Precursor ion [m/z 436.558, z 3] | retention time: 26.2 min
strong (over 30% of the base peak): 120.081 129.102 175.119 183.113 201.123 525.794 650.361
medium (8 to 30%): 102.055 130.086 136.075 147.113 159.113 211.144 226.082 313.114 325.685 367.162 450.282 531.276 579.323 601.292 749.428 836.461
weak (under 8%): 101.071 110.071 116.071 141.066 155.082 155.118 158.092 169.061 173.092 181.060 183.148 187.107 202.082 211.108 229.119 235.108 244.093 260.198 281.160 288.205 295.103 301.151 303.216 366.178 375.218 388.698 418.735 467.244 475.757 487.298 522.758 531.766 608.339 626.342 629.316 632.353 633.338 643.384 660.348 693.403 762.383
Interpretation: EVENSVAEFKR
Certainty: 99%
PTMs: none
Protein's organism: Pisum sativum
Observed mass: 1306.652 Da
Fragment annotation:
102.06 a1
120.08 Imm-F
158.09 y1-NH3
159.11 internal-SV-CO
175.12 y1
187.11 internal-SV
201.12 a2
202.08 internal-NS
211.11 b2-H2O
226.08 internal-EN-H2O
229.12 b2
244.09 internal-EN
281.16 y4-H2O++
301.15 internal-NSV
303.22 y2
325.69 y5++
375.22 y6++
418.74 y7++
450.28 y3
467.24 y8-NH3++
475.76 y8++
531.28 y9-H2O++
531.77 y9-NH3++
579.32 y4
632.35 y5-H2O
633.34 y5-NH3
650.36 y5
749.43 y6
836.46 y7

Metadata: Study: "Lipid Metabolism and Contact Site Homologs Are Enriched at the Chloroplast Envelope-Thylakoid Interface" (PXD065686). Organism(s): Lathyrus oleraceus. Sample details: material: chloroplast membrane fraction; extract: sucrose gradient membrane fraction, in-gel tryptic digest. The protease used was trypsin. MS instrument: Orbitrap Eclipse.